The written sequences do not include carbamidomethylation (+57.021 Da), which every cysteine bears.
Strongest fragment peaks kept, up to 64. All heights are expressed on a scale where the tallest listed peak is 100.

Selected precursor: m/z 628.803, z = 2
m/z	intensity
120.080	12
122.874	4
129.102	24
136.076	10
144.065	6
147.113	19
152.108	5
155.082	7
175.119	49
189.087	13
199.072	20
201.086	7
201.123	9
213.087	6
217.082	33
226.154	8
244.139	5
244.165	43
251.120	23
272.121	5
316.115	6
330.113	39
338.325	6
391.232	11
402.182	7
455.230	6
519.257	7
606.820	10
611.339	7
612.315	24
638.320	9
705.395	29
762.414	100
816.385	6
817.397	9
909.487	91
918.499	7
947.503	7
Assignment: DTMFGGVSAFPK
Reliability: 0.99
Lower-ranked matches: none found
Calculated mass: 1255.5907 Da
Share of listed intensity explained: 64%
Stretches of unproven order: D1-T2, G6-A9
Ions assigned: {"120.080": "imm. F", "129.102": "y1-H2O", "147.113": "y1", "189.087": "a2", "199.072": "b2-H2O", "217.082": "b2", "226.154": "y2-H2O", "244.165": "y2", "330.113": "b3-H2O", "391.232": "y3", "705.395": "y7", "762.414": "y8", "909.487": "y9"}

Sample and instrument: The study's record names Spodoptera frugiperda and Trichoplusia ni. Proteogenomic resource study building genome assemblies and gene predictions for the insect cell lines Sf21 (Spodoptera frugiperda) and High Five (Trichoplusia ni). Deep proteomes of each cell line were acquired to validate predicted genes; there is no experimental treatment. Conditions of this sample: strain: High Five; material: cells; extract: tryptic peptides, high pH reversed-phase prefractionated; method: MaxQuant Andromeda peak list, HCD FTMS. The peptides result from digestion with trypsin. Fragments with a clear isotope pattern were recalculated as singly charged ions.